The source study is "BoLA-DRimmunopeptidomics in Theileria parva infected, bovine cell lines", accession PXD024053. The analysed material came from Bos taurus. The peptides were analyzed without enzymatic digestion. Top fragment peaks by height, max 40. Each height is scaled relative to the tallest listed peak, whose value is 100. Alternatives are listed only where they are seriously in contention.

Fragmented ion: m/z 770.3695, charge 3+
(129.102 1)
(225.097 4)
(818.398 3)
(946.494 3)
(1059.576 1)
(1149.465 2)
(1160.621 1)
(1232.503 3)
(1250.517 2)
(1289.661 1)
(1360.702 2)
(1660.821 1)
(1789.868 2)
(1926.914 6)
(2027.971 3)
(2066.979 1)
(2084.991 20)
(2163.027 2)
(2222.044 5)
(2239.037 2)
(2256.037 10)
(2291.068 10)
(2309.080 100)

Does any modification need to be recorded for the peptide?
No modification to report.

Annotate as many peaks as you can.
y7 818.398, y8 +K 946.494, y9 +I 1059.576, y10 +T 1160.621, y11 +E 1289.661, y12 +A 1360.702, y14 +YH 1660.821, y15 +E 1789.868, y16 +H 1926.914, y17 +T 2027.971, y18 +G 2084.991, y19 +H 2222.044, b2 +SH 225.097, b10 1149.465, b11 +T 1250.517, y18-H2O 2066.979, b11-H2O 1232.503, p 2309.080

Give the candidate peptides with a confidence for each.
SHGTHEYHAETIKNVREATE - confident, 99%

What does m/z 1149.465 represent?
The ion b10 gives the peak at m/z 1149.465; it corresponds to the first 10 residues (SHGTHEYHAE), charge 1+.

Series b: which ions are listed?
b2, b10 and b11.